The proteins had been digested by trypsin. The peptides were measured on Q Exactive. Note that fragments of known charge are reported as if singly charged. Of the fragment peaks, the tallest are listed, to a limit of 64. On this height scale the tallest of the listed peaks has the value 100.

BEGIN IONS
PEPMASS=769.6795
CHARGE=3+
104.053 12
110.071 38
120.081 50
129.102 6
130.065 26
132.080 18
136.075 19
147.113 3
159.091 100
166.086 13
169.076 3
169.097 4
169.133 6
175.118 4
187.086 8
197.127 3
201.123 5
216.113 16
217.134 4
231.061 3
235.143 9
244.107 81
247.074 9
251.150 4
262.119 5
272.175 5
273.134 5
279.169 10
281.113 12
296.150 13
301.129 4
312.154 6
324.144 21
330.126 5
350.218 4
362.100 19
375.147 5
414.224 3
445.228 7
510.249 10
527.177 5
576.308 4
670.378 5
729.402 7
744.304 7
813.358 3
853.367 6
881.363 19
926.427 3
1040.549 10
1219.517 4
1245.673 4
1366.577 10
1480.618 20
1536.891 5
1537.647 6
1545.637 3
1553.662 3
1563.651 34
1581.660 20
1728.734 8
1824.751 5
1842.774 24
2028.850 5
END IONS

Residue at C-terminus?
F (phenylalanine).

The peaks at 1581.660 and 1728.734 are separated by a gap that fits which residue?
The gap equals 147.074 and corresponds to phenylalanine (F), which has a residue mass of 147.068.

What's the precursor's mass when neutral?
The expression (m/z − 1.00728) × 3 evaluates to 2306.017 Da.

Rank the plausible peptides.
HWYEQHPATSENTFNWLF
Posterior probability: 99%

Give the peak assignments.
110.071  imm(H)
120.081  imm(F)
136.075  imm(Y)
159.091  imm(W)
166.086  y1
169.097  internal PA
244.107  b3++
262.119  internal FN
273.134  internal NW-CO
279.169  y2
296.150  a2
301.129  internal NW
324.144  b2
744.304  b5
853.367  a6
881.363  b6
1219.517  b10-H2O
1366.577  b11
1480.618  b12
1553.662  a13
1563.651  b13-H2O
1581.660  b13
1728.734  b14
1824.751  b15-H2O
1842.774  b15
2028.850  b16